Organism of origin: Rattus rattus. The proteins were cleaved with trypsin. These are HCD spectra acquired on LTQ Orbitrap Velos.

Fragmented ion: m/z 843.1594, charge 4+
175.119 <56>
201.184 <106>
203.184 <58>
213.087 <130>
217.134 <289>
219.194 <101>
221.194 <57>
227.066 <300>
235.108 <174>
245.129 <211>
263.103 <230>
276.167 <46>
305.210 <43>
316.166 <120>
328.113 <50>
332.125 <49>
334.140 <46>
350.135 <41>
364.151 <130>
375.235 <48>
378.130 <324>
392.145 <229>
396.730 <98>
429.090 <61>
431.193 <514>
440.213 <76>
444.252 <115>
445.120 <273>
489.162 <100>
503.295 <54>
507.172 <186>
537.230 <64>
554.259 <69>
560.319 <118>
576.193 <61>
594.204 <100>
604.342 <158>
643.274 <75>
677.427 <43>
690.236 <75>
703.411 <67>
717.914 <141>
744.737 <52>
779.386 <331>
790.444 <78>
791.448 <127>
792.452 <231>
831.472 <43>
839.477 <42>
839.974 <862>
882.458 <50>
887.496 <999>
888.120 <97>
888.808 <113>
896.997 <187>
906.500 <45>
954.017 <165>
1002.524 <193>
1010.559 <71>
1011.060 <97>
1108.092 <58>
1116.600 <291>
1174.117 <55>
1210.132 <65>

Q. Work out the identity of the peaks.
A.
- 175.119: y1+ +R
- 276.167: y2+ +T
- 375.235: y3+ +V
- 503.295: y4+ +Q
- 604.342: y5+ +T
- 703.411: y6+ +V
- 790.444: y7+ +S
- 887.496: y8+ +P
- 444.252: y8++
- 1002.524: y9+ +D
- 717.914: y10++ +K(+304.21)
- 791.448: y11++ +F
- 839.974: y12++ +P
- 560.319: y12+++
- 896.997: y13++ +N
- 954.017: y14++ +N
- 1010.559: y15++ +L
- 1116.600: y17++ +PD
- 744.737: y17+++
- 1174.117: y18++ +D
- 392.145: b3+ +(+42.01)-SDF
- 507.172: b4+ +D
- 594.204: b5+ +S
- 1108.092: y17-NH3++
- 227.066: b2-H2O+
- 489.162: b4-H2O+
- 576.193: b5-H2O+
- 690.236: b6-H2O+
- 364.151: a3+
- 213.087: int(DP)
- 217.134: int(PF-CO)
- 235.108: int(DF-CO)
- 245.129: int(PF)
- 263.103: int(DF)
- 316.166: int(PFA)
- 328.113: int(DPD)
- 332.125: int(FDS-H2O)
- 334.140: int(FAD)
- 350.135: int(FDS)
- 378.130: int(DFD)
- 431.193: int(PFAD)
- 440.213: int(PDLN)
- 554.259: int(PDLNN)
- 643.274: int(PFADPD)
- 677.427: int(PFK(+304.21))
- 792.452: int(PFK(+304.21)D)
- 305.210: cleaved tag
- 1011.060: y15++ 13C

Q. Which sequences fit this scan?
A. (+42.01)-SDFDSNPFADPDLNNPFK(+304.21)DPSVTQVTR (secure)